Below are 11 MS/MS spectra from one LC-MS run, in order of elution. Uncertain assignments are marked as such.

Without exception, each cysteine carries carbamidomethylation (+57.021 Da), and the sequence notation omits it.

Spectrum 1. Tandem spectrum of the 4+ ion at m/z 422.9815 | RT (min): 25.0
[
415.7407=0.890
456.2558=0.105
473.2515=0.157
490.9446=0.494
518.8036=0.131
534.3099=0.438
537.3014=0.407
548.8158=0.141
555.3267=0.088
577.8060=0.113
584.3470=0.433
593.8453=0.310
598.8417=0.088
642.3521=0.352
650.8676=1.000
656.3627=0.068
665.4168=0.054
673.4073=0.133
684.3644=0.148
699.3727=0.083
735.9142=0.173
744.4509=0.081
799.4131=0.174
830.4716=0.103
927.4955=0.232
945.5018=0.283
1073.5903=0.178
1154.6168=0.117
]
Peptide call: SMGINLKDARVEVEK 90%
Modifications: none | Calculated monoisotopic mass: 1687.8927 Da | Order taken from the database: S1-M2, G3-I4, A9-K15
What each peak is:
830.4716	y7
415.7407	y7^2+
945.5018	y8
473.2515	y8^2+
1073.5903	y9
537.3014	y9^2+
593.8453	y10^2+
650.8676	y11^2+
735.9142	y13^2+
490.9446	y13^3+
927.4955	y8-18
642.3521	y11-17^2+
456.2558	internal-ARVE

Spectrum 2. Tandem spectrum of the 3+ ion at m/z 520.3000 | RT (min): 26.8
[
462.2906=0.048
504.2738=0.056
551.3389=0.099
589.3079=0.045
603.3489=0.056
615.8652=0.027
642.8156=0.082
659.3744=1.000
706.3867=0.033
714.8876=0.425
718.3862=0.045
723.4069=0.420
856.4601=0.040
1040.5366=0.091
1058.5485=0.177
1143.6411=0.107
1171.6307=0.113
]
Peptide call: LQSEAVREAITTIK 90%
Modifications: none | Calculated monoisotopic mass: 1557.8726 Da | Protein: Large ribosomal subunit protein uL1y (RPL10AB, P59230) | Order taken from the database: A5-I10, T11-K14
What each peak is:
462.2906	y4
551.3389	y10^2+
615.8652	y11^2+
659.3744	y12^2+
723.4069	y13^2+
714.8876	y13-17^2+

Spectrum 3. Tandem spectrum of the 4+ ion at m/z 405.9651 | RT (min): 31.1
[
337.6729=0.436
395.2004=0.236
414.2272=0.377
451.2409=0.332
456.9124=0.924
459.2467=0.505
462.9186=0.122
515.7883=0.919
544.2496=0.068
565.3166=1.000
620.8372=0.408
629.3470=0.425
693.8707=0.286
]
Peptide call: SFEQVLKDIDRDR 99%
Modifications: none | Calculated monoisotopic mass: 1619.8267 Da | Order taken from the database: S1-F2, D8-R13
What each peak is:
395.2004	y6^2+
459.2467	y7^2+
515.7883	y8^2+
565.3166	y9^2+
629.3470	y10^2+
693.8707	y11^2+
462.9186	y11^3+
544.2496	y4-17
620.8372	y10-17^2+

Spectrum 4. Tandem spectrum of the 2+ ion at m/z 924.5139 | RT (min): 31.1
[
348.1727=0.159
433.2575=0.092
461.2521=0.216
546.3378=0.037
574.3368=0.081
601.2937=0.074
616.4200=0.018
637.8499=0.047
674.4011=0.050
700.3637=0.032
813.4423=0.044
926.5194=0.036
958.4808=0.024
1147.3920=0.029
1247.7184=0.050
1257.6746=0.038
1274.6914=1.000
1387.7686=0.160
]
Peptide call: [Gln->pyro-Glu]-QHVIIPNHILVPEAER 90%
Modifications: cyclisation to pyroglutamate on the N-terminus | Calculated monoisotopic mass: 1847.0054 Da | Order taken from the database: Q1-V3, P6-H8, P12-R16
What each peak is:
601.2937	y5
700.3637	y6
813.4423	y7
926.5194	y8
1274.6914	y11
637.8499	y11^2+
1387.7686	y12
348.1727	b3
461.2521	b4
574.3368	b5
1247.7184	b11
1257.6746	y11-17
433.2575	a4
546.3378	a5
674.4011	internal-PNHILV

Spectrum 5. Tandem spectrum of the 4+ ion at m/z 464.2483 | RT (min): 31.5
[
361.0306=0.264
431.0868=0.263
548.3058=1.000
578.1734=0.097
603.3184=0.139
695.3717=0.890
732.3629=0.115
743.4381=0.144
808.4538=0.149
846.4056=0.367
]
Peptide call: TVTKEMLENLFSEKGK 60%
What each peak is:
548.3058	y5
695.3717	y6
808.4538	y7

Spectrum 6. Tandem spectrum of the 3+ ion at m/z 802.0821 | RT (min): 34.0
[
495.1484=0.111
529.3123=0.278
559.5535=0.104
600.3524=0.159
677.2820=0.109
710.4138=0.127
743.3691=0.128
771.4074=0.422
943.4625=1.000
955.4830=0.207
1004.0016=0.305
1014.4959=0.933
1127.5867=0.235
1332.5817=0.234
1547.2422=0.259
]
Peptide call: AFPNDYKTIQVLAGDGNAPGSIR 90%
Modifications: none | Calculated monoisotopic mass: 2403.2183 Da | Order taken from the database: A1-V11, G14-D15, G16-N17, P19-R23
What each peak is:
529.3123	y5
600.3524	y6
771.4074	y8
943.4625	y10
1014.4959	y11
1127.5867	y12

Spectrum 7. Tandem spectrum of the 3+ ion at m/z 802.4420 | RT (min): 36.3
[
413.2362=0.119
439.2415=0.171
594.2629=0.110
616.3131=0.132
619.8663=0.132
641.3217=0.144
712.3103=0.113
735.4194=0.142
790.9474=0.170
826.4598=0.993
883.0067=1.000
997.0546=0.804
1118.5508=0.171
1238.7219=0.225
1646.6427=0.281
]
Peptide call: DSPLDIIAINDTGGVKQASHLLK 60%
What each peak is:
1238.7219	y12
619.8663	y12^2+
790.9474	y15^2+
826.4598	y16^2+
883.0067	y17^2+
997.0546	y19^2+
641.3217	b6

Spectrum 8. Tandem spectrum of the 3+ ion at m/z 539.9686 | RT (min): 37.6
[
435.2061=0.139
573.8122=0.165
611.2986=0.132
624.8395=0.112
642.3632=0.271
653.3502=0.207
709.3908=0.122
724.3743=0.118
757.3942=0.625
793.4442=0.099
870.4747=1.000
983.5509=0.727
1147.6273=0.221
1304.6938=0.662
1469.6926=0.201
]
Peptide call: LSIGTYLLDGKYFK 99%
Modifications: none | Calculated monoisotopic mass: 1616.8814 Da | Order taken from the database: L1-S2, G4-T5, G10-K14
What each peak is:
642.3632	y5
757.3942	y6
870.4747	y7
983.5509	y8
573.8122	y9^2+
1304.6938	y11
709.3908	y12^2+

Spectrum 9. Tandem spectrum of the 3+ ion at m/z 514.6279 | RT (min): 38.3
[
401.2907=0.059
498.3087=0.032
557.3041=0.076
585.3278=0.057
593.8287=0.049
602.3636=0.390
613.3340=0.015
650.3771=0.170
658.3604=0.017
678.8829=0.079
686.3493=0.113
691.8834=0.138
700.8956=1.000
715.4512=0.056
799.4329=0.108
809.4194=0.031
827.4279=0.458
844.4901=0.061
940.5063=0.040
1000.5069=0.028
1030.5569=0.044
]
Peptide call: [Acetyl]-VTIRADEISNIIR 99%
Modifications: acetylation on the N-terminus | Calculated monoisotopic mass: 1540.8573 Da | Protein: ATP synthase subunit alpha, chloroplastic (atpA, P56757) | Order taken from the database: A5-D6, S9-N10, I11-R13
What each peak is:
401.2907	y3
602.3636	y5
715.4512	y6
844.4901	y7
1030.5569	y9
593.8287	y10^2+
650.3771	y11^2+
700.8956	y12^2+
827.4279	b7
940.5063	b8
498.3087	y4-17
585.3278	y5-17
691.8834	y12-18^2+
809.4194	b7-18
799.4329	a7

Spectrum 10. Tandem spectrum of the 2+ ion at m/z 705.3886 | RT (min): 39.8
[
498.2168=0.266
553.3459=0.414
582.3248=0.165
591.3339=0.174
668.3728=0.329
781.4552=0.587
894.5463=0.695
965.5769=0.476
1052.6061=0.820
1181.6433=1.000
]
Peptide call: DIESALLDHLGVK 99%
Modifications: none | Calculated monoisotopic mass: 1408.7562 Da | Order taken from the database: D1-I2, H9-K13
What each peak is:
553.3459	y5
668.3728	y6
781.4552	y7
894.5463	y8
965.5769	y9
1052.6061	y10
1181.6433	y11
591.3339	y11^2+
582.3248	y11-18^2+
498.2168	b5-18

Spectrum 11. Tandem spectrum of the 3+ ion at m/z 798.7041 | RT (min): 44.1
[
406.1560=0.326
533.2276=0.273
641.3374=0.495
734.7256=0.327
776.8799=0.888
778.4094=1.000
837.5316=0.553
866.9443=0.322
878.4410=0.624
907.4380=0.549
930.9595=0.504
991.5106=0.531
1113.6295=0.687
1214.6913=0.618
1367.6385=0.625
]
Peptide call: [Acetyl]-SFEEEEEEETFEHTLLVVR 60%
What each peak is:
837.5316	y7
1113.6295	y9
1214.6913	y10
406.1560	b3

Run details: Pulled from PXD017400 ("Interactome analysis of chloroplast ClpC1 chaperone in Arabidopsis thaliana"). The sample was taken from Arabidopsis thaliana. Sample details: material: rosette leaf, StrepTactin affinity eluate. Proteolytic enzyme: trypsin. Acquisition instrument: Q Exactive.